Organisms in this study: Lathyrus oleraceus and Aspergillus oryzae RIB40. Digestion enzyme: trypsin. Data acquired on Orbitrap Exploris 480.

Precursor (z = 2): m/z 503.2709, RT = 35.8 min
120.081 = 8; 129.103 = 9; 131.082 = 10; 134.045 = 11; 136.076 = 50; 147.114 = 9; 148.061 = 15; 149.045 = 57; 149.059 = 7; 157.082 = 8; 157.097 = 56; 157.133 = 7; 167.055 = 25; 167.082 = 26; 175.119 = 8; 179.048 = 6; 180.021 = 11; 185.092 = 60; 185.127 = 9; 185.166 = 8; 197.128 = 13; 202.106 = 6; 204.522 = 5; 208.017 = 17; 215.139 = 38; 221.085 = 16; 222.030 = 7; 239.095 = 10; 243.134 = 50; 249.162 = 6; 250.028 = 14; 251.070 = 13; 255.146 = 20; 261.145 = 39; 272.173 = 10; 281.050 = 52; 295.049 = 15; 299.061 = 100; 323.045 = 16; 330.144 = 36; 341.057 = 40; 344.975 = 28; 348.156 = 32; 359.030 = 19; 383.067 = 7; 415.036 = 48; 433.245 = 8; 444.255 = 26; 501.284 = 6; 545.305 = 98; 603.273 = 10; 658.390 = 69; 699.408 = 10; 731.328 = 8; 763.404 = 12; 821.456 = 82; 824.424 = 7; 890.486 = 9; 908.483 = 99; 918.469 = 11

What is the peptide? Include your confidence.
1) PSYLTATPR (99%)

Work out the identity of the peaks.
Imm-Y (136.076), a2 (157.097), b2-H2O (167.082), y1 (175.119), b2 (185.092), internal-LT-H2O (197.128), internal-LT (215.139), y2-NH3 (255.146), y2 (272.173), b3-H2O (330.144), b3 (348.156), y4 (444.255), y5 (545.305), y6 (658.390), y7 (821.456), y8 (908.483)

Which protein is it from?
Beta-galactosidase A (lacA, Q2UCU3, Aspergillus oryzae), residues 393 to 401.

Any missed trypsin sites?
Missed cleavages: none.

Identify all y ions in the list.
y1, y2, y4, y5, y6, y7 and y8.